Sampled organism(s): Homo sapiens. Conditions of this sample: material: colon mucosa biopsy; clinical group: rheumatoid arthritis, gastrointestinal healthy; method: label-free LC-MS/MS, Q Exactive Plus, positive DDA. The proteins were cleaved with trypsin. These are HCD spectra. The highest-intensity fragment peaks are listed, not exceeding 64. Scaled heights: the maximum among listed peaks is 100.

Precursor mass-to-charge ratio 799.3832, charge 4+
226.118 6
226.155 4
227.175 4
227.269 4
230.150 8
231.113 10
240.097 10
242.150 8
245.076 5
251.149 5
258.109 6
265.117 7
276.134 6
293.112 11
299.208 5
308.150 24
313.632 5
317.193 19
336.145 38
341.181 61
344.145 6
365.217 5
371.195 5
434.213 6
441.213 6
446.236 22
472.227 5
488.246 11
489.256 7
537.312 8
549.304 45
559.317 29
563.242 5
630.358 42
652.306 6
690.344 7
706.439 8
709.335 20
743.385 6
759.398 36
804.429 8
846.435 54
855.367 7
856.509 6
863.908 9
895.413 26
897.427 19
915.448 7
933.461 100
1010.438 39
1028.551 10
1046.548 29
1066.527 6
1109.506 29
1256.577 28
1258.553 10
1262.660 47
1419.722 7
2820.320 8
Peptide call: AKVDEFPLGGHM[+15.9949]VSDEYEQLSSEALEAAR, 0.90
Chemical formula: C137H212N36O50S; Calculated monoisotopic mass: 3193.4874 Da; Matched intensity: 37%; Protein match: Ribosomal protein uL16-like (RPL10L, Q96L21); Species: Homo sapiens
Fragment assignments: 299.208 b3, 317.193 y3, 344.145 VDE internal, 371.195 y7-H2O++, 446.236 y4, 559.317 y5, 630.358 y6, 690.344 b6, 759.398 y7, 846.435 y8, 915.448 y9-H2O, 933.461 y9, 1046.548 y10